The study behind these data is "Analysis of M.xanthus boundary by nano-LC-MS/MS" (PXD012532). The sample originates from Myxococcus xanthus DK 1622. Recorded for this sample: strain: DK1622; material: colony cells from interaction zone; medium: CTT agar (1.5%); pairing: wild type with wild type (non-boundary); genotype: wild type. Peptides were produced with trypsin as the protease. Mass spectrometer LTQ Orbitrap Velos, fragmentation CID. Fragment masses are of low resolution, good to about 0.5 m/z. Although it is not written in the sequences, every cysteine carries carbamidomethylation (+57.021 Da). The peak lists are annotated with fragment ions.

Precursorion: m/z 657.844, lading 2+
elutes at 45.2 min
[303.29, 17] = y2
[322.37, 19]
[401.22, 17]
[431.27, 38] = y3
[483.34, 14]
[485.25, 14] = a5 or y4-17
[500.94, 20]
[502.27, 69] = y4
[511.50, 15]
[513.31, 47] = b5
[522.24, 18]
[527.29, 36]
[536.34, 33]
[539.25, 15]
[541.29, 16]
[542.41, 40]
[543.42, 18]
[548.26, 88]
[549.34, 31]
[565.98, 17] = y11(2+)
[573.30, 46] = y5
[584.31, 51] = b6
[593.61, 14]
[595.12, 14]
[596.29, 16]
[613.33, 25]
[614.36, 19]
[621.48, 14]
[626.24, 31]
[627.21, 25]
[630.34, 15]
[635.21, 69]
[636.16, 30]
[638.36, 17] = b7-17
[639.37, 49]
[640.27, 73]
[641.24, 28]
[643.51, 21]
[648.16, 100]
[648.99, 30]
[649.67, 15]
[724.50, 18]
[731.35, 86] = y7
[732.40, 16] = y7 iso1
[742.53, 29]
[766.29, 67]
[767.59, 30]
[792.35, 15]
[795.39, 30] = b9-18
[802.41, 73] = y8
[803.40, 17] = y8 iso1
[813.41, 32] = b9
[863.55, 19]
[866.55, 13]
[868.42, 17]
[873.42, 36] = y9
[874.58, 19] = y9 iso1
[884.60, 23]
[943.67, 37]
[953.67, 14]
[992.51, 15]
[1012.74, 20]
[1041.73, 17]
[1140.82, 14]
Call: ALEQAAASAAQQR
Certainty: high, 99%
Modified residues: none | Chemical formula: C53H91N19O20 | Share of listed intensity explained: 32% | Bond coverage: 8 of 12 | Protein: Transcription factor zinc-finger domain-containing protein (MXAN_1461, Q1DCA5) | Protein positions: 34-46 | Protein's organism: Myxococcus xanthus | Neutral mass: 1313.673 Da | Order not fixed by the main ion series: A1-L2, E3-Q4, A7-S8, Q12-R13